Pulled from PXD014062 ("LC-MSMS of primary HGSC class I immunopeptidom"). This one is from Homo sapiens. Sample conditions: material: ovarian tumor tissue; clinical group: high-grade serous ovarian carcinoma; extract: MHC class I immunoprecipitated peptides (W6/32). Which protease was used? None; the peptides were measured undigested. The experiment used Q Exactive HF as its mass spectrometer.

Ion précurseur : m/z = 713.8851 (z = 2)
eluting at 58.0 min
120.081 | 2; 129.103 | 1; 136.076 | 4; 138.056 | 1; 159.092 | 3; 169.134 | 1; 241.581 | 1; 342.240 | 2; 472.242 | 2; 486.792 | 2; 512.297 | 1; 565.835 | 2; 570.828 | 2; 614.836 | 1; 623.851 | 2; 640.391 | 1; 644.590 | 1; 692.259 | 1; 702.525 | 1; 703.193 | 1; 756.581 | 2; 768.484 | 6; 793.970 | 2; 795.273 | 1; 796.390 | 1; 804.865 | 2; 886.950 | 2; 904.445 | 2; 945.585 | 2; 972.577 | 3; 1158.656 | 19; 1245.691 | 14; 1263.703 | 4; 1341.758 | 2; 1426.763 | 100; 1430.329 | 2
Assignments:
- b4, 512.30
- b5 +K, 640.39
- b6 +K, 768.48
- b8 +GF, 972.58
- b8++, 486.79
- b9 +W, 1158.66
- b10 +S, 1245.69
- b9-H2O++, 570.83
- b10-NH3++, 614.84
- p, 1426.76
- F immonium, 120.08
- Y immonium, 136.08
- W immonium, 159.09
Call: RQINKKGFWSY
Confidence: 99%
Modified residues: none
Elemental formula: C67H99N19O16
Monoisotopic mass: 1425.7517 Da
Error: +2.8 ppm
Share of listed intensity explained: 81%
Cleavages seen: 6 of 10
Organism: Homo sapiens
Stretches of unproven order: R1-N4, G7-F8